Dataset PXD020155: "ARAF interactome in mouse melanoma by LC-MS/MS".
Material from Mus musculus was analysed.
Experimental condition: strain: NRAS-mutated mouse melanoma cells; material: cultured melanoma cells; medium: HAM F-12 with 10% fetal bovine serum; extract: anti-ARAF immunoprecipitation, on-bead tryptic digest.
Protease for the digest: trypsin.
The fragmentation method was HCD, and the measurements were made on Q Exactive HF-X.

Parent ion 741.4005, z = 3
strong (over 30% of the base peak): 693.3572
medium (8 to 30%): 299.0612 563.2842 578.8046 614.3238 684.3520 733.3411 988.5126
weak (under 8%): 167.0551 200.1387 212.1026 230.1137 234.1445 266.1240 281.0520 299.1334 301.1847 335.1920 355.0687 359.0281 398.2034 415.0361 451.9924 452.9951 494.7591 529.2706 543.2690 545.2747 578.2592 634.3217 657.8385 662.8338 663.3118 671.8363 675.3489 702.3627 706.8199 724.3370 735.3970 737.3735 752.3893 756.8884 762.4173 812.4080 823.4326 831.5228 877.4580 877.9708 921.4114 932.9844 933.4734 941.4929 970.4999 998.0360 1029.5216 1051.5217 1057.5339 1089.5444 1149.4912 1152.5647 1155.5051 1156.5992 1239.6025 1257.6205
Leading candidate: QVLQLQASHKESEEALQKR
Reliability: 0.90
Precursor error: -0.8 ppm; Intensity explained: 12%; Backbone bonds with an ion: 6 of 18; Neutral mass: 2221.180 Da; Order not fixed by the main ion series: Q1-V2, L5-Q6, A7-K10, E11-S12, E13-R19
Peak labels: y9+ at 1089.5444; y9++ at 545.2747; y13++ at 756.8884; y15++ at 877.4580; y16++ at 941.4929; y17++ at 998.0360; b12++ at 675.3489; y14-NH3++ at 812.4080; y16-NH3++ at 932.9844; b9-NH3+ at 988.5126; b9-NH3++ at 494.7591; a2+ at 200.1387; precursor-H2O+++ at 735.3970